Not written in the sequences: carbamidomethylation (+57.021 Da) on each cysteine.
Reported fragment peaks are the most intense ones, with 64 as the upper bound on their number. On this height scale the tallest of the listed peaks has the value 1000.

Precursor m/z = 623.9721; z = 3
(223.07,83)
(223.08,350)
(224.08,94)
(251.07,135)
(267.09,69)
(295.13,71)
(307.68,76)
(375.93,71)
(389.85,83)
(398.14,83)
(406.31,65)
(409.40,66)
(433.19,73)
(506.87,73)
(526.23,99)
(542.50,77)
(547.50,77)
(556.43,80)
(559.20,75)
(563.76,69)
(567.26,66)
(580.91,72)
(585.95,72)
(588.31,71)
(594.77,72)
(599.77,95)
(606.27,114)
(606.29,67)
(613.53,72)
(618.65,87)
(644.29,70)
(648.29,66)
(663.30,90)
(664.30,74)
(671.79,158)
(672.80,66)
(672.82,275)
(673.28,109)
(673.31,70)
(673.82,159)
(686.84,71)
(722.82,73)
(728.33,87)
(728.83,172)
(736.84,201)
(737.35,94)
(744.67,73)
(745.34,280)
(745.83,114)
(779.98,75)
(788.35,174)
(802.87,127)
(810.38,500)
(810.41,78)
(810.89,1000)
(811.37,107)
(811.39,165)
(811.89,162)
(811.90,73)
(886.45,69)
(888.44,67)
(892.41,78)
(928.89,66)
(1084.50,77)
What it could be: {"SYFQFLSHINHSNYL": 0.99}
PTMs: none
Formula: C88H120N22O24
Mass error: +5.3 ppm
Share of listed intensity explained: 34%
Protein: Cytochrome c oxidase subunit 1 (CoI, Q34463)
Measured neutral mass: 1868.894 Da
Matched peaks:
y2 295.13
y9 1084.50
y10^2 599.77
y11^2 672.82
y12^2 736.84
y13^2 810.89
b2 251.07
b3 398.14
b4 526.23
b5 673.28
b13^2 788.35
a2 223.08

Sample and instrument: The analysed material came from Euglena gracilis. Sample details: strain: NIES-48; material: cells; treatment: anaerobic (sealed, dark, no shaking, 2 days); medium: nitrogen-free modified Cramer-Myers medium pH 3.5; extract: K-epsilon-GG ubiquitin remnant peptide enrichment; method: timsTOF HT, 60 min gradient, DDA. The proteins were cleaved with trypsin. Fragment m/z values are accurate only to about 0.5.